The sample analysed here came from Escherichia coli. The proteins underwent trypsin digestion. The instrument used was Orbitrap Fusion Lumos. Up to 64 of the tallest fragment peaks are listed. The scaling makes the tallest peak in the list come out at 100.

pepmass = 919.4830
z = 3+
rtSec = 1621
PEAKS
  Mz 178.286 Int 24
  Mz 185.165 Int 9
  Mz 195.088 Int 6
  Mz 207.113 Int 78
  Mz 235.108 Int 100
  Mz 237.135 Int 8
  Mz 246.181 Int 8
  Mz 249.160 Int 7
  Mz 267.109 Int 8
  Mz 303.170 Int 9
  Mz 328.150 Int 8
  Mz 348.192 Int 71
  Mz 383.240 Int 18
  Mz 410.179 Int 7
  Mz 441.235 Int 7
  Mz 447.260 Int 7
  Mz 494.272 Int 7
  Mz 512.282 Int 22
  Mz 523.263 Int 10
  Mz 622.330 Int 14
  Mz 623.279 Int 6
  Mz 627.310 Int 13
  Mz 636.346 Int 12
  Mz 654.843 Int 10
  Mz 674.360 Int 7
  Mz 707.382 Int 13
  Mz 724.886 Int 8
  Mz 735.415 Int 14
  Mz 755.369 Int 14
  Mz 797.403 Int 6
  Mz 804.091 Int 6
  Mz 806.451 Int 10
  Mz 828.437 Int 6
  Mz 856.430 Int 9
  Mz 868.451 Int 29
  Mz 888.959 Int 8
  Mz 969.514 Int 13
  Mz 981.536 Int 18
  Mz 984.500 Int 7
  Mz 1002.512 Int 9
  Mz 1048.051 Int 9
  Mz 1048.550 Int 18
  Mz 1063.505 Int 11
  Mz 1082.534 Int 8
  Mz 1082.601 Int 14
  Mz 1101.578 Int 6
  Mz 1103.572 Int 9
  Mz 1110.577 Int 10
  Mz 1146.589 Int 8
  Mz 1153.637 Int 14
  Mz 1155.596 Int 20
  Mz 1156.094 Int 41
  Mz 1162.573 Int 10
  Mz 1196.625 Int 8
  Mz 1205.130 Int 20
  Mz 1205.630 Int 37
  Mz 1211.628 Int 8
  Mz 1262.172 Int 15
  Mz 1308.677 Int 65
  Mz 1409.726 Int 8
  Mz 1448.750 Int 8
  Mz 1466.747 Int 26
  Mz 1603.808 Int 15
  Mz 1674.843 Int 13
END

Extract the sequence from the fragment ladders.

In neutral form, the 3+ precursor at m/z 919.4830 has a mass of 2755.427 Da.

Series: y; read from: C-terminus; start: water plus a proton (19.018):
y2 246.181: +227.163 = tentatively K + V, order unknown
y3 383.240: +137.059 = H
y4 512.282: +129.042 = E
y5 627.310: +115.028 = D
y6 755.369: +128.059 = Q
y7 868.451: +113.082 = L/I
y8 981.536: +113.085 = L/I
y9 1110.577: +129.041 = E
y10 1211.628: +101.051 = T
y11 1308.677: +97.049 = P
y12 1409.726: +101.049 = T
y13 1466.747: +57.021 = G
y14 1603.808: +137.061 = H
y15 1674.843: +71.035 = A
Going from the last y ion to the whole peptide (MH+): 1081.59 = an unassigned stretch

b ions, from the N-terminus, starting at a proton (1.007):
b2 235.108: +234.101 = tentatively A + Y, or F + S, or H + P, order unknown
b3 348.192: +113.084 = L/I
b4 447.260: +99.068 = V
b(n) 856.430: +409.170 = an unassigned stretch
b(n) 969.514: +113.084 = L/I
b(n) 1082.601: +113.087 = L/I
b(n) 1153.637: +71.036 = A

Partial sequence: [234.101]LV[409.170]LLAHGTPTELLQDEH[227.163]. I and L are not distinguished.

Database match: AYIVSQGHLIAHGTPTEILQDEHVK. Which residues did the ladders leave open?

234.101 Da is AY, whose residues add up to 234.100.
409.170 Da is SQGH, whose residues add up to 409.171.
227.163 Da is VK, whose residues add up to 227.163.
The peptide's calculated mass is 2755.429 Da.

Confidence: firm, 99%
Interpreted peaks:
ion	m/z
int GH	195.09
a2	207.11
b2	235.11
int HV	237.14
y2	246.18
int EH	267.11
int PTE	328.15
b3	348.19
y3	383.24
int SQGH	410.18
int PTEI	441.24
b4	447.26
y4-H2O	494.27
y4	512.28
y5	627.31
y11²⁺	654.84
b13²⁺	674.36
b14²⁺	724.89
y6	755.37
a8	828.44
b8	856.43
y7	868.45
b9	969.51
y8	981.54
y19²⁺	1048.05
y19²⁺ iso1	1048.55
b10	1082.60
y20-NH3²⁺	1103.57
y9	1110.58
y21-H2O²⁺	1146.59
b11	1153.64
y21²⁺	1155.60
y21²⁺ iso1	1156.09
y22-NH3²⁺	1196.63
y22²⁺	1205.13
y22²⁺ iso1	1205.63
y10	1211.63
y11	1308.68
y12	1409.73
y13	1466.75
y14	1603.81
y15	1674.84